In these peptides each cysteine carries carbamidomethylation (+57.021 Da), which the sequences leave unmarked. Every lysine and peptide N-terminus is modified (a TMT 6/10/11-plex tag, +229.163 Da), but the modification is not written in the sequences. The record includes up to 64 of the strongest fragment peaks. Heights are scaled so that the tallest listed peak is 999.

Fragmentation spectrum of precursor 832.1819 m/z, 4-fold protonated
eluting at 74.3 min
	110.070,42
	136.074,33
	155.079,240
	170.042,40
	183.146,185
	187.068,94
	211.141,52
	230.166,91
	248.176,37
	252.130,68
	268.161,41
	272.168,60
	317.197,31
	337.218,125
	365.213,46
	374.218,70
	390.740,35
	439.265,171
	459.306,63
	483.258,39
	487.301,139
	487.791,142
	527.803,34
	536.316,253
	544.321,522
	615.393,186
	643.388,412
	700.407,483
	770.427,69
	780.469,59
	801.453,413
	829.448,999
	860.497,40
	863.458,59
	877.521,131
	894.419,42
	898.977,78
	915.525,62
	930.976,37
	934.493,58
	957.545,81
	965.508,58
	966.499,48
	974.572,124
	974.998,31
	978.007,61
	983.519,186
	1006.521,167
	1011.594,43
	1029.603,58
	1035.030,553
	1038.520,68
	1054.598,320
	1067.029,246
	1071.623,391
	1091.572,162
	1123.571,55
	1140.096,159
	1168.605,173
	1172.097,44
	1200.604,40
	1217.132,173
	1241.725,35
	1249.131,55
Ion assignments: 272.168 -> y2, 780.469 -> y7, 390.740 -> y7 2+, 877.521 -> y8, 439.265 -> y8 2+, 974.572 -> y9, 487.791 -> y9 2+, 1071.623 -> y10, 536.316 -> y10 2+, 1241.725 -> y12, 930.976 -> y18 2+, 966.499 -> y19 2+, 1038.520 -> y21 2+, 1067.029 -> y22 2+, 1123.571 -> y23 2+, 1172.097 -> y24 2+, 1200.604 -> y25 2+, 1249.131 -> y26 2+, 317.197 -> b1, 374.218 -> b2, 487.301 -> b3, 544.321 -> b4, 643.388 -> b5, 700.407 -> b6, 829.448 -> b7, 983.519 -> b9, 860.497 -> y8-NH3, 957.545 -> y9-NH3, 1054.598 -> y10-NH3, 527.803 -> y10-NH3 2+, 898.977 -> y18-CH4SO 2+, 934.493 -> y19-CH4SO 2+, 1006.521 -> y21-CH4SO 2+, 1035.030 -> y22-CH4SO 2+, 1091.572 -> y23-CH4SO 2+, 1140.096 -> y24-CH4SO 2+, 1168.605 -> y25-CH4SO 2+, 1217.132 -> y26-CH4SO 2+, 965.508 -> b9-H2O, 459.306 -> a3, 615.393 -> a5, 801.453 -> a7, 155.079 -> int. PG, 183.146 -> int. PL-CO, 187.068 -> int. GE, 211.141 -> int. PL, 252.130 -> int. PGP, 268.161 -> int. GPL, 365.213 -> int. PGPL, 230.166 -> cleaved tag
Putative peptide: SGLGVGEPGPLGGSAAGESQM(+15.99)GLPPPPAALRPR 99%
Matched intensity: 92%
Observed mass: 3324.698 Da

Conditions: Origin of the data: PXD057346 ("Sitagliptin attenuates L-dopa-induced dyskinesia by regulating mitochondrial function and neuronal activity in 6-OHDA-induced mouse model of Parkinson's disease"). Taxon: Mus musculus. Experimental condition: run type: fraction series; material: striatum; mixed conditions: vehicle + L-dopa and sitagliptin + L-dopa; fraction: fraction 03. enzyme=trypsin. Acquired on Orbitrap Exploris 240 with HCD.